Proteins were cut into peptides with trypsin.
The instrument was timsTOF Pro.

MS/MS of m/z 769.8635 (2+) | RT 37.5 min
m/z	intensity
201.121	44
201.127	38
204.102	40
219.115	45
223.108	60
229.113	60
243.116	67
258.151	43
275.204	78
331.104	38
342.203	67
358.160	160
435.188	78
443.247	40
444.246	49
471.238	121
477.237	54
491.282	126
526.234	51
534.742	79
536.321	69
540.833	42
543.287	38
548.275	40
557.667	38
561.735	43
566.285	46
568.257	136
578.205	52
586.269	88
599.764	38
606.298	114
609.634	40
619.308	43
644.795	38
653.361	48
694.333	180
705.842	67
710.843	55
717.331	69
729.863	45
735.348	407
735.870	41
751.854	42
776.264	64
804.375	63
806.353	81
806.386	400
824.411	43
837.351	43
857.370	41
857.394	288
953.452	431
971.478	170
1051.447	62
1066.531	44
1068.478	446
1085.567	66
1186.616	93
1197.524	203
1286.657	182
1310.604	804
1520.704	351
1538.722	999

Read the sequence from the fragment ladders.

With m/z 769.8635 and charge 2+, the precursor has a neutral mass of 1537.712 Da.

y ions, from the C-terminus, starting at water plus a proton (19.018):
y2 275.204: +256.186 = perhaps K + K
y4 491.282: +216.078 = possibly D + T, or E + S
y5 606.298: +115.016 = D
y6 735.348: +129.050 = E
y7 806.386: +71.038 = A
y8 953.452: +147.066 = F
y9 1068.478: +115.026 = D
y10 1197.524: +129.046 = E
y11 1310.604: +113.080 = L/I
What is left from the last y ion to MH+: 228.12 = possibly D + L/I, or E + V

Series: b; read from: N-terminus; start: a proton (1.007):
b2 229.113: +228.106 = possibly D + L/I, or E + V, or M + P, or N + N
b3 342.203: +113.090 = L/I
b4 471.238: +129.035 = E
b5 586.269: +115.031 = D
b7 804.375: +218.106 = possibly A + F

So far the sequence reads [gap 228.106]LEDFAED[gap 216.078][gap 256.186], with masses in place of the unread parts. Leu and Ile weigh the same, so both are written L.

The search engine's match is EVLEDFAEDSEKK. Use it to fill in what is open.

Gap 228.106 -> EV (228.111)
Gap 216.078 -> SE (216.075)
Gap 256.186 -> KK (256.190)
The whole peptide comes to 1537.715 Da, against 1537.712 measured.

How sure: near certain
Labelled peaks: 201.121 a(2)+; 229.113 b(2)+; 275.204 y(2)+; 342.203 b(3)+; 358.160 internal LED; 443.247 a(4)+; 471.238 b(4)+; 477.237 y(8)++; 491.282 y(4)+; 526.234 y(9)-NH3++; 534.742 y(9)++; 568.257 b(5)-H2O+; 586.269 b(5)+; 606.298 y(5)+; 717.331 y(6)-H2O+; 735.348 y(6)+; 804.375 b(7)+; 806.386 y(7)+; 953.452 y(8)+; 1051.447 y(9)-NH3+; 1068.478 y(9)+; 1197.524 y(10)+; 1310.604 y(11)+; 1538.722 p+